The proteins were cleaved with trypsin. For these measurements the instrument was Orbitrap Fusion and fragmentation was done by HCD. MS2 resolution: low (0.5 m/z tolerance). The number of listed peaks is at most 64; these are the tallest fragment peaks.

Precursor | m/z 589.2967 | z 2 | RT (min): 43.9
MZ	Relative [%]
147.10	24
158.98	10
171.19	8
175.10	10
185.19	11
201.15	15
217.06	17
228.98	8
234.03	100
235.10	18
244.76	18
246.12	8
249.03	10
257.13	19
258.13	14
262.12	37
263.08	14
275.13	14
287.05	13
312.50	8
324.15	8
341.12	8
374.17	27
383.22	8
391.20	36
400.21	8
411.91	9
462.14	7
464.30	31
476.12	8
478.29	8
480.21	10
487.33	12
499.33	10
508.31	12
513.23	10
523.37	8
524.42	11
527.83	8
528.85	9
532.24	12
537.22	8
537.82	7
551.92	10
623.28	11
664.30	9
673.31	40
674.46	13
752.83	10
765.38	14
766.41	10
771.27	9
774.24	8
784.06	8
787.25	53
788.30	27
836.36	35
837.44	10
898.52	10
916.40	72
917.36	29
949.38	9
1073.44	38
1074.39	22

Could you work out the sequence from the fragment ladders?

Neutral mass 1176.579 Da (precursor m/z 589.2967, 2+).

From the C-terminus, the y series, with water plus one proton (19.018) as its origin:
y1 147.10: +128.08 = K/Q
y2 275.13: +128.03 = K/Q
y3 374.17: +99.04 = V
y4 487.33: +113.16 = L/I
y 673.31: +185.98 = a gap, perhaps W, or A + D, or E + G, or S + V
y 787.25: +113.94 = N
y 916.40: +129.15 = E
Subtracting the last y ion from MH+: 261.19 = a gap, perhaps C(+57.02) + T, or F + N, or M(+15.99) + N

In the b series, reading runs from the N-terminus and begins at a proton (1.007):
b2 262.12: +261.11 = a gap, perhaps C(+57.02) + T, or F + N, or M(+15.99) + N
b3 391.20: +129.08 = E

The steps fix [gap 261.11]EN[gap 185.98]LV(K/Q)(K/Q), where a mass stands for residues that they leave open. I and L are not distinguished.

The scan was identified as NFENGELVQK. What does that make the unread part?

Gap 261.11 -> NF (261.111)
Gap 185.98 -> GE (186.064)
The peptide's calculated mass is 1176.578 Da.

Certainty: secure, 99%
Explained peaks: 147.10: y1, 234.03: a2, 257.13: y2-H2O, 262.12: b2, 275.13: y2, 374.17: y3, 391.20: b3, 487.33: y4, 532.24: y9^2, 673.31: y6, 674.46: y6 M+1, 787.25: y7, 788.30: y7 M+1, 916.40: y8, 917.36: y8 M+1